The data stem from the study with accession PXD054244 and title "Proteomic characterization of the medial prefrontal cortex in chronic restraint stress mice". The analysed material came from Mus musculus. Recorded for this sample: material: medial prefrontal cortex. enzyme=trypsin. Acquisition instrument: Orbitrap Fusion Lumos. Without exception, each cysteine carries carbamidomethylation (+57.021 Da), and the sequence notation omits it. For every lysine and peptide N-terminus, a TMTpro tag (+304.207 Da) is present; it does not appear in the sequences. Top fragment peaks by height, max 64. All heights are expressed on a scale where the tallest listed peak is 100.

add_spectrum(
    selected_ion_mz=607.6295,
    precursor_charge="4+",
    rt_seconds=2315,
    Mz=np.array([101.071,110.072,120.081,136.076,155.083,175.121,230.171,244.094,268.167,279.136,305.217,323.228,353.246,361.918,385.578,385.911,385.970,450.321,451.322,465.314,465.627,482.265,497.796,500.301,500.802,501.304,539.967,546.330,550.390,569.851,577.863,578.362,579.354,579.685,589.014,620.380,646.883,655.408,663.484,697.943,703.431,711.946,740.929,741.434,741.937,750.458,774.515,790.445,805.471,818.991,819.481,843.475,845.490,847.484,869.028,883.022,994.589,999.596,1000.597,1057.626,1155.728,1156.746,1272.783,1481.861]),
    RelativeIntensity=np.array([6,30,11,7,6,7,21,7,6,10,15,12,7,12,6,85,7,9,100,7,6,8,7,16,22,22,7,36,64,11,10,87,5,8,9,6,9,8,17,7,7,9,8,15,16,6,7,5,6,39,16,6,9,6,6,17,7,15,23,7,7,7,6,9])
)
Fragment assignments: [(451.32, "y1"), (550.39, "y2"), (1272.78, "y9"), (1155.73, "b4"), (578.36, "b4^2"), (385.91, "b4^3"), (655.41, "b6^2"), (711.95, "b7^2"), (818.99, "b9^2"), (546.33, "b9^3"), (883.02, "b10^2"), (589.01, "b10^3"), (774.52, "y4-NH3"), (569.85, "b4-NH3^2"), (646.88, "b6-NH3^2"), (703.43, "b7-NH3^2"), (155.08, "int(PG)"), (244.09, "int(DQ)"), (268.17, "int(PGL)"), (482.27, "int(PGLVD)"), (101.07, "immonium Q"), (120.08, "immonium F"), (305.22, "cleaved tag")]
Interpretation: RFKDPGLVDQLVK
How sure: almost certain
Formula: C93[13C]21H190N22[15N]6O28
Theoretical neutral mass: 2426.4831 Da
Explained intensity: 56%
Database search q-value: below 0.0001
Measured neutral mass: 2426.489 Da